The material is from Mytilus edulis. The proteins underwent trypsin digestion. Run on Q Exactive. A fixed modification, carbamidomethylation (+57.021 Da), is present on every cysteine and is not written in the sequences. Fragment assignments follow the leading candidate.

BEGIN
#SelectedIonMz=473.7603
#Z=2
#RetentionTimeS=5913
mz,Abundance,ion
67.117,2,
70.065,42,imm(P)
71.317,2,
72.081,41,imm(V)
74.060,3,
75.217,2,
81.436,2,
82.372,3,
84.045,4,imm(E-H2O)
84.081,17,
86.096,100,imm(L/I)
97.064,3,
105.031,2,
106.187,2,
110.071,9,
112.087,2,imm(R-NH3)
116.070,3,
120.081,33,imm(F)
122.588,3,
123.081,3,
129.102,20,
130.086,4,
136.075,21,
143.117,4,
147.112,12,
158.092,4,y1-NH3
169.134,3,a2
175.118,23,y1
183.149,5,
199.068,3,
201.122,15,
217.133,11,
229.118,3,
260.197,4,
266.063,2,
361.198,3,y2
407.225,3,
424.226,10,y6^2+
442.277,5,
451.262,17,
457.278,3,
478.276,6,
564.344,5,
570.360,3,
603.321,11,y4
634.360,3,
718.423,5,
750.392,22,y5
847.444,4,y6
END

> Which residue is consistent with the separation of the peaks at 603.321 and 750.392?
The residue mass of phenylalanine (F) is 147.068, which matches the gap of 147.071.

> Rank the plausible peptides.
VPFELWR
Certainty: probable

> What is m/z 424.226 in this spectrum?
The identity of the m/z 424.226 peak is y6^2+: the last 6 residues (PFELWR), charge 2+.

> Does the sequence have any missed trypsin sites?
No site was missed.

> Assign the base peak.
m/z 86.096 corresponds to imm(L/I), i.e. the immonium ion of leucine or isoleucine.

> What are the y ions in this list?
y1, y2, y4, y5 and y6.